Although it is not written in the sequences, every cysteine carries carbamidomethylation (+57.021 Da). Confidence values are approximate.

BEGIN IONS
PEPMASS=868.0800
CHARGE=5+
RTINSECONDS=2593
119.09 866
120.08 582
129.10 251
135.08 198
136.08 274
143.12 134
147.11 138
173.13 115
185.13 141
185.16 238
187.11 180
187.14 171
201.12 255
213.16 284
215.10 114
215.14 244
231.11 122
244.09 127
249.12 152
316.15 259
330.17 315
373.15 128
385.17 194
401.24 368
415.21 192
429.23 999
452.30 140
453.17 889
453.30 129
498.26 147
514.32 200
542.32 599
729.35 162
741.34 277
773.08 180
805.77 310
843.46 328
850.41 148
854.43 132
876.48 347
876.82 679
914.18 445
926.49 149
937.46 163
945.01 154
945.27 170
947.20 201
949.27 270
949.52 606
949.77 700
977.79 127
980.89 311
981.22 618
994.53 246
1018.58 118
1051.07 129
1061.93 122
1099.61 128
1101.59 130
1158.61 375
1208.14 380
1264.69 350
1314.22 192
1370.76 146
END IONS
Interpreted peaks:
120.08	F immonium
136.08	Y immonium
173.13	internal TV-CO
185.13	internal AI
185.16	internal VI-CO
187.11	internal DV-CO
187.14	a2
201.12	internal TV
213.16	internal VI
215.10	internal DV
215.14	b2
244.09	internal NE
316.15	internal TDV
330.17	b3
385.17	internal PSEA
401.24	a4
429.23	b4
498.26	internal PSEAI
514.32	a5
542.32	b5
805.77	y20+++
843.46	y21+++
850.41	y7
876.48	y22+++
876.82	y22+++ isotope
914.18	y23+++
926.49	b9
947.20	y24+++
980.89	y25+++
981.22	y25+++ isotope
994.53	y16++
1018.58	y26+++
1051.07	y17++
1099.61	y28+++
1101.59	y18++
1158.61	y19++
1208.14	y20++
1264.69	y21++
1314.22	y22++
1370.76	y23++
Interpretation: ITDVIPSEAINELTVLVLVNTIYFKGLWKSKFSPENTR selected as M+1
Confidence: 0.90
Elemental formula: C201H320N48O58
Intensity explained: 64%
Cleavages seen: 18 of 37
Species: Homo sapiens

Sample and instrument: Sample species: Homo sapiens. Experimental condition: material: blood plasma; clinical group: obesity; extract: undepleted plasma digest. enzyme=trypsin. Fragmentation was carried out by HCD.